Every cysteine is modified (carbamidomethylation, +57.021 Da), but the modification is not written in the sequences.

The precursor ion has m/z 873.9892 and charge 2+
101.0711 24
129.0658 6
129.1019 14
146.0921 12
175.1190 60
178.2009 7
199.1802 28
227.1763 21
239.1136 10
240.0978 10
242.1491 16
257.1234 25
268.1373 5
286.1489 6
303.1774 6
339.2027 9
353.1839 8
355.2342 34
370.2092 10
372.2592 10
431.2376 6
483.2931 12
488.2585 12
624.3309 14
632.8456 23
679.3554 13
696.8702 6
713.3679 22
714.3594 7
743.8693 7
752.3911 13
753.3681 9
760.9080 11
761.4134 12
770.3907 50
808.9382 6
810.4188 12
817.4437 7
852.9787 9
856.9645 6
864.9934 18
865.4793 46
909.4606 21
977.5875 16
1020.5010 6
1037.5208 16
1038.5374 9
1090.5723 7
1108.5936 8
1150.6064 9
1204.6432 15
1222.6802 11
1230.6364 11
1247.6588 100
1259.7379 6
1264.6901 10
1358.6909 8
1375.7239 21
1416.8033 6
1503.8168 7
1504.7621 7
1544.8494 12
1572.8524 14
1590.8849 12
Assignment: ILQQPLQRGPQGGAQR
Certainty: very high, 99%
Chemical formula: C74H127N27O22
Monoisotopic mass: 1745.9649 Da
Bonds covered: 10 of 15
Neutral mass: 1745.964 Da
Peak assignments: {"imm(Q)": 101.0711, "int GA": 129.0658, "y1": 175.1190, "a2": 199.1802, "b2": 227.1763, "int LQ": 242.1491, "int QQ": 257.1234, "y2-NH3": 286.1489, "y2": 303.1774, "int QPL": 339.2027, "b3": 355.2342, "int LQQ": 370.2092, "y4": 431.2376, "b4": 483.2931, "y5": 488.2585, "y12-NH3^2": 624.3309, "y12^2": 632.8456, "y13^2": 696.8702, "y7": 713.3679, "y14-NH3^2": 752.3911, "y8-NH3": 753.3681, "y14^2": 760.9080, "y14^2 iso1": 761.4134, "y8": 770.3907, "y15-NH3^2": 808.9382, "y15^2": 817.4437, "p-H2O^2": 864.9934, "p-NH3^2": 865.4793, "y9-NH3": 909.4606, "b8": 977.5875, "y10-NH3": 1037.5208, "y11-NH3": 1150.6064, "y12-NH3": 1247.6588, "b11": 1259.7379, "y12": 1264.6901, "y13-NH3": 1375.7239, "b15": 1572.8524}

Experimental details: Sample details: run type: standard. For these spectra the fragmentation method was HCD. These are synthetic peptides, not a digest.